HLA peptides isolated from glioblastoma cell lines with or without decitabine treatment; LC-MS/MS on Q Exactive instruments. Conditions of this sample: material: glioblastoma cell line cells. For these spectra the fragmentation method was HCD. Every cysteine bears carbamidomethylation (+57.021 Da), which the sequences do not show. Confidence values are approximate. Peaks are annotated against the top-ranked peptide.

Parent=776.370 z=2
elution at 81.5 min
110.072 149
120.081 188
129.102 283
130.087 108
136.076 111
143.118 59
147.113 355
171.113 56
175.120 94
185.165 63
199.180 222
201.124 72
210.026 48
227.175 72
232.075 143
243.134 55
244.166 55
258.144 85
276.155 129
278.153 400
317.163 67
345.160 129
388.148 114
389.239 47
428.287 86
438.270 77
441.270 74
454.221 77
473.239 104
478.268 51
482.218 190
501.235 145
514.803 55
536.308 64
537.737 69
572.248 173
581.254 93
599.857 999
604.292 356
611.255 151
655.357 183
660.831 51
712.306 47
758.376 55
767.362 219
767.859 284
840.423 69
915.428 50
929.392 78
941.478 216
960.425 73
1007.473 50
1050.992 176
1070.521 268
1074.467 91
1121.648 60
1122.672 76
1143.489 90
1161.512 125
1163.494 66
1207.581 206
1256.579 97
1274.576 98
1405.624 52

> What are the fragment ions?
y1 at 147.113, y2 at 278.153, y4 at 478.268, y7 at 840.423, y8 at 941.478, y9 at 1070.521, y10 at 1207.581, y10^2+ at 604.292, y11^2+ at 660.831, b9 at 960.425, b10 at 1074.467, b10^2+ at 537.737, b11 at 1161.512, b11^2+ at 581.254, b12 at 1274.576, b13 at 1405.624, y1-H2O at 129.102, y1-NH3 at 130.087, b11-H2O at 1143.489, b11-H2O^2+ at 572.248, b12-H2O at 1256.579, precursor-H2O^2+ at 767.362, precursor-NH3^2+ at 767.859, internal-GI-CO at 143.118, internal-GI at 171.113, internal-SI at 201.124, internal-SGI at 258.144, imm. H at 110.072, imm. F at 120.081

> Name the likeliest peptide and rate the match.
{"SSGIHETTFNSIMK": "90%"}